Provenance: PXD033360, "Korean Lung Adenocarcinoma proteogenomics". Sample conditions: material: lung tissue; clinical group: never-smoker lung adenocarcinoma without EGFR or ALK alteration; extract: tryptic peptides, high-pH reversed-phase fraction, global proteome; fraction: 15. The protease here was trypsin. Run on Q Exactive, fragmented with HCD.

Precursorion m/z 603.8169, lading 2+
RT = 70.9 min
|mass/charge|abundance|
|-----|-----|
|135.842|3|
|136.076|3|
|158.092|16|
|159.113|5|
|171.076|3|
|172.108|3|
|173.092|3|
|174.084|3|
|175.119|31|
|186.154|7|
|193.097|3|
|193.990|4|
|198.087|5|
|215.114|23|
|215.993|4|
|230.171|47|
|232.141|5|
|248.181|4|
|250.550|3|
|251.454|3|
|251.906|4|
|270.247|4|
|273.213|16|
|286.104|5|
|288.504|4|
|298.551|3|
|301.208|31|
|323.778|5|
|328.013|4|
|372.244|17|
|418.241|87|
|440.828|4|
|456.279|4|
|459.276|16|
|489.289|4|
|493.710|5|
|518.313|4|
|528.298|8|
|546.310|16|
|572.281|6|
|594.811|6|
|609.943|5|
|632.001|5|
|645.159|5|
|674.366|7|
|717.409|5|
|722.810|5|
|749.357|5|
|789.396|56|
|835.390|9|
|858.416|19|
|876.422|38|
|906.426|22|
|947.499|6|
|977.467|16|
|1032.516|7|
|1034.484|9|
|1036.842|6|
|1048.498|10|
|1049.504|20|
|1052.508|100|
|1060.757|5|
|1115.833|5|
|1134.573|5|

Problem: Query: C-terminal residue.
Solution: Arginine [R].

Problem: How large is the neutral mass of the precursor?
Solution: Multiplying (m/z − 1.00728) by 2 gives a neutral mass of 1205.619 Da.

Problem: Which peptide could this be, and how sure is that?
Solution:
* (+229.16)-AASSQDSVGR: very high

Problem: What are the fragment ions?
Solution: 175.119 -> y_1; 232.141 -> y_2; 418.241 -> y_4; 835.390 -> y_8; 906.426 -> y_9; 301.208 -> b_1; 372.244 -> b_2; 459.276 -> b_3; 546.310 -> b_4; 674.366 -> b_5; 789.396 -> b_6; 876.422 -> b_7; 1032.516 -> b_9; 158.092 -> y_1-NH3; 215.114 -> y_2-NH3; 528.298 -> b_4-H2O; 858.416 -> b_7-H2O; 273.213 -> a_1; 518.313 -> a_4; 594.811 -> p-H2O(2+); 230.171 -> tag ion

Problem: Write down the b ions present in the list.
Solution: b1, b2, b3, b4, b5, b6, b7 and b9.

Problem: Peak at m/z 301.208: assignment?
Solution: The annotation at m/z 301.208 is b_1, which stands for the first residue (A), charge 1+.